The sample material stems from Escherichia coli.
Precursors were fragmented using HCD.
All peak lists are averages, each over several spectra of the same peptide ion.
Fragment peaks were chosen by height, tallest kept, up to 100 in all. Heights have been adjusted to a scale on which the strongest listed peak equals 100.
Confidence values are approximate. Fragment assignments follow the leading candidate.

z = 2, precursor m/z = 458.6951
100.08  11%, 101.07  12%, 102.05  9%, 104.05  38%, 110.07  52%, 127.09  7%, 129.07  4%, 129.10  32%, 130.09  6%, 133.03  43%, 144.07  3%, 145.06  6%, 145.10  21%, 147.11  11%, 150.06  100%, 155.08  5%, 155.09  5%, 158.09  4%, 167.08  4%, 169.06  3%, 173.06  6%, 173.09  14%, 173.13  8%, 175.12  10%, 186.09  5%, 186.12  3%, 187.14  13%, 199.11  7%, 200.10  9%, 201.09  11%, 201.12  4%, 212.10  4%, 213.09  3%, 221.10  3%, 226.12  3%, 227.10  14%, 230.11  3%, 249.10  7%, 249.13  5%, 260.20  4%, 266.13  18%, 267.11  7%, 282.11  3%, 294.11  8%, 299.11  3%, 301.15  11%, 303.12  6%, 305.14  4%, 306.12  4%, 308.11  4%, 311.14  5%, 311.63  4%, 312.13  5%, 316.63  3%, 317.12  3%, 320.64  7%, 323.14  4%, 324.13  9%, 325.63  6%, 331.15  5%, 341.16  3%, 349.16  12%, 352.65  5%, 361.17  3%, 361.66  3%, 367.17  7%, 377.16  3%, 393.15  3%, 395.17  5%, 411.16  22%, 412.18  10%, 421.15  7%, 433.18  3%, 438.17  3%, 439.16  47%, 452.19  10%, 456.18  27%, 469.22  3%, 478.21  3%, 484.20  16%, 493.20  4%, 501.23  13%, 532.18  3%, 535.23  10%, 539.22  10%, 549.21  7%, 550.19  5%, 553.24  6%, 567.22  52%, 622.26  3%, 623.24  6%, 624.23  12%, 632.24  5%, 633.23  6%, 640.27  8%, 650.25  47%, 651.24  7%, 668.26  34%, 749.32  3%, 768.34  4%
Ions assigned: y1 at 150.06; y2 at 249.13; b2 at 173.06; b4 at 439.16; b5 at 567.22; b6 at 668.26; b4-H2O at 421.15; b5-H2O at 549.21; b5-NH3 at 550.19; b6-H2O at 650.25; b6-NH3 at 651.24; b6-H2O 2+ at 325.63; b7-H2O at 749.32; a2 at 145.06; a4 at 411.16; a5 at 539.22; a6 at 640.27; int(GEH-H2O) at 306.12; int(GEH) at 324.13; int(HQT-H2O) at 349.16; int(HQT) at 367.17; int(EHQ-H2O) at 377.16; int(EHQ) at 395.17; int(GEHQ) at 452.19; immonium Q at 101.07; immonium E at 102.05; immonium M at 104.05; immonium H at 110.07
Peptide matches:
1. DGEHQTVM - near certain
Elemental formula: C36H57N11O15S; From protein: Dipeptide-binding protein (dppA, P23847); Location: 423-430; Taxon: Escherichia coli; Residues the ladder does not order: D1-G2, E3-H4